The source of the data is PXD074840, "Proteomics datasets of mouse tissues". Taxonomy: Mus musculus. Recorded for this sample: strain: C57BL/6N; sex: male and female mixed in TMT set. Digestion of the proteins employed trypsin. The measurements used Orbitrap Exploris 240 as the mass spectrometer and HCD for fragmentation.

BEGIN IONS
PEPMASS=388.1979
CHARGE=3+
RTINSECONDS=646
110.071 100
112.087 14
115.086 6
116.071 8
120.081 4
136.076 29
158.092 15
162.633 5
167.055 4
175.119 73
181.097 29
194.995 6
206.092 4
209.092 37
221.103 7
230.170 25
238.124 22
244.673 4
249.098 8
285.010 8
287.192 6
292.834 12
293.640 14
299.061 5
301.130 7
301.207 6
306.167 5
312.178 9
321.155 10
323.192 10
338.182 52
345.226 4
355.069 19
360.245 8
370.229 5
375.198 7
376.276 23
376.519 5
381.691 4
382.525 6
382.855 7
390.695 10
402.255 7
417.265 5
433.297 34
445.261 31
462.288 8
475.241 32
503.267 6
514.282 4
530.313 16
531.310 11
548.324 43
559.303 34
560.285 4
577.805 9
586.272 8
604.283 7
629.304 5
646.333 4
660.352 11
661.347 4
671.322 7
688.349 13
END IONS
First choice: [+229.1629]-GTGNEHYR - very high
Modifications: a TMT 6/10/11-plex tag on the N-terminus | Molecular formula: C46[13C]4H76N15[15N]O16 | Calculated mass: 1161.5730 Da | Bonds covered: 6 of 7 | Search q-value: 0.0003 | Protein's organism: Mus musculus | Measured neutral mass: 1161.572 Da | Stretches of unproven order: T2-G3
Fragment matches: y(1) at 175.119; y(2) at 338.182; y(3) at 475.241; y(3)^2+ at 238.124; y(4) at 604.283; b(1) at 287.192; b(3) at 445.261; b(4) at 559.303; b(5) at 688.349; y(1)-17 at 158.092; y(2)-17 at 321.155; y(4)-18 at 586.272; y(4)-18^2+ at 293.640; b(2)-18 at 370.229; b(5)-17 at 671.322; a(2) at 360.245; a(3) at 417.265; a(4) at 531.310; a(5) at 660.352; precursor-17^3+ at 382.525; internal HY at 301.130; immonium H at 110.071; immonium R-17 at 112.087; immonium Y at 136.076; tag ion at 230.170; precursor-17^3+ 13C at 382.855